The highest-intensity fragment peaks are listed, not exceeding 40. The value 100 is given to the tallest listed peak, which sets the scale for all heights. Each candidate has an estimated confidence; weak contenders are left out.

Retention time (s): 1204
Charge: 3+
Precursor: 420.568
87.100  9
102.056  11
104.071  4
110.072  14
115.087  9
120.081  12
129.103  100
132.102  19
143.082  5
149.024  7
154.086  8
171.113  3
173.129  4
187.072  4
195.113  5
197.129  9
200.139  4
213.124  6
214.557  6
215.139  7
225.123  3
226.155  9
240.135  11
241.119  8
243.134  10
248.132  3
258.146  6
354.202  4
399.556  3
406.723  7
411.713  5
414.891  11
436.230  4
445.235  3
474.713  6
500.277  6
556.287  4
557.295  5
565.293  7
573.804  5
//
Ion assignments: 132.102: y1 +L | 445.235: y7(2+) | 258.146: b2 +KE | 500.277: b4 +LE | 436.230: b7(2+) +KEN | 243.134: y2-18 | 557.295: y9-18(2+) | 240.135: b2-18 | 241.119: b2-17 | 354.202: b3-17 | 556.287: b9-17(2+) | 414.891: precursor-17(3+) | 102.056: Imm-E
Peptide call: KELEKENKEL [secure, 99%]
Modifications: none
Monoisotopic mass: 1258.6769 Da
Intensity explained: 28%
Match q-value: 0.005
Observed mass: 1258.682 Da

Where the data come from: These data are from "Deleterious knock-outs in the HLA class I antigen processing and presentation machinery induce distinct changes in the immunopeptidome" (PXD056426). The sample under study is from Homo sapiens. The samples were not digested with a protease. Fragment spectra were generated by HCD and measured on Q Exactive HF.